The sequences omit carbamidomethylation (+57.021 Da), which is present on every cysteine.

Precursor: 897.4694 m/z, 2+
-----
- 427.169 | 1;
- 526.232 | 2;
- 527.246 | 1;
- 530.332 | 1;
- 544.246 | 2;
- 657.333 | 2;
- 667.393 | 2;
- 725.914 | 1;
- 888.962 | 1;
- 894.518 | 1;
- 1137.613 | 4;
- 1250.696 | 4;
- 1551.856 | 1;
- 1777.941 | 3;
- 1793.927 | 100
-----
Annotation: {"427.169": "b4-H2O", "526.232": "b5-H2O", "530.332": "y5", "544.246": "b5", "657.333": "b6", "667.393": "y6", "725.914": "y13^2+", "888.962": "parent-NH3^2+", "894.518": "y8", "1137.613": "y10", "1250.696": "y11", "1551.856": "y14", "1793.927": "parent"}
Peptide call: [Gln->pyro-Glu]-QMTTVLDQNIHNVAVK
Assignment confidence: 90%
Close rivals: n/a
Modified residues: cyclisation to pyroglutamate on the N-terminus | Chemical formula: C77H128N22O25S | Calculated mass: 1792.9142 Da | Error: +5.6 ppm | Backbone bonds with an ion: 7 of 15

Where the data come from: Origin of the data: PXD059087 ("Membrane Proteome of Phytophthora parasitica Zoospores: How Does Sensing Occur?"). This one is from Phytophthora nicotianae. Conditions of this sample: material: zoospore flagella membrane fraction; time: zoospore stage; medium: V8 liquid medium, then 2% water agar for 7 days, zoospores released in water; extract: membrane-enriched (Mem-PER), SDS-PAGE gel band in-gel tryptic digest. Peptides were generated by digestion with trypsin. Data acquired on timsTOF Pro.